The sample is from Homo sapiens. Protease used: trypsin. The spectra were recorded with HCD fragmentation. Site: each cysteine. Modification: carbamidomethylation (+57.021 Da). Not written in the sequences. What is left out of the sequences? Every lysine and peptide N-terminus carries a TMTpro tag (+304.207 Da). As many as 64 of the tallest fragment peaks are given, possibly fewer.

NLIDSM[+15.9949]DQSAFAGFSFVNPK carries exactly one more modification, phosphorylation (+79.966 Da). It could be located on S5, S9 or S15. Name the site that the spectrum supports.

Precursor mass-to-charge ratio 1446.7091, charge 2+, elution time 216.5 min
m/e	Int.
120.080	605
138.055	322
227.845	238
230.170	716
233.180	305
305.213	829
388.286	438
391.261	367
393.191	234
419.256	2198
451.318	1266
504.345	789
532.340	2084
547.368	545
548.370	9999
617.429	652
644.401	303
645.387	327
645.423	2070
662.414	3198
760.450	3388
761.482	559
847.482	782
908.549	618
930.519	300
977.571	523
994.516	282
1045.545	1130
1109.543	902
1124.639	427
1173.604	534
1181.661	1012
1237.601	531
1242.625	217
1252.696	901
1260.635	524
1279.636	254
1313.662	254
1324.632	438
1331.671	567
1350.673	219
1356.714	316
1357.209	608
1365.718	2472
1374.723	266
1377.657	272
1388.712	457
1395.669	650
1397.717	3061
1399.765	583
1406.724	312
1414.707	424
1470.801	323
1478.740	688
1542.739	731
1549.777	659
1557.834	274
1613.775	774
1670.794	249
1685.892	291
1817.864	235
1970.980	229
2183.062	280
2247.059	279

Assigned site S15: NLIDSM[+15.9949]DQSAFAGFS[+79.9663]FVNPK. With the modification on S15 there is a fit to b(10) at 1395.669, b(11) at 1542.739 and b(12) at 1613.775; with it on S9 there is not. The modification must be on S15, not on S5, to fit b(5) at 847.482, b(7) at 1109.543 and b(12) at 1613.775.

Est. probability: 0.99
Identified fragments:
y(1) +K	451.318
y(2) +P	548.370
y(3) +N	662.414
y(4) +V	761.482
y(5) +F	908.549
y(8) +GFS[+79.9663]	1279.636
y(9) +A	1350.673
b(1) +N	419.256
b(2) +L	532.340
b(3) +I	645.423
b(4) +D	760.450
b(5) +S	847.482
b(6) +M[+15.9949]	994.516
b(7) +D	1109.543
b(8) +Q	1237.601
b(9) +S	1324.632
b(10) +A	1395.669
b(11) +F	1542.739
b(12) +A	1613.775
b(13) +G	1670.794
b(14) +F	1817.864
y(3)-H2O	644.401
y(3)-NH3	645.387
y(6)-H3PO4	977.571
y(7)-H3PO4	1124.639
y(8)-H3PO4	1181.661
y(9)-H3PO4	1252.696
y(10)-H3PO4	1399.765
y(11)-H3PO4	1470.801
y(12)-H3PO4	1557.834
y(13)-H3PO4	1685.892
b(6)-CH4SO	930.519
b(7)-CH4SO	1045.545
b(8)-CH4SO	1173.604
b(9)-CH4SO	1260.635
b(10)-CH4SO	1331.671
b(10)-H2O	1377.657
b(11)-CH4SO	1478.740
b(12)-CH4SO	1549.777
b(18)-H3PO4	2247.059
a(1)	391.261
a(2)	504.345
a(3)	617.429
parent-H3PO4++	1397.717
parent-CH4SO++	1414.707
imm F	120.080
cleaved tag	305.213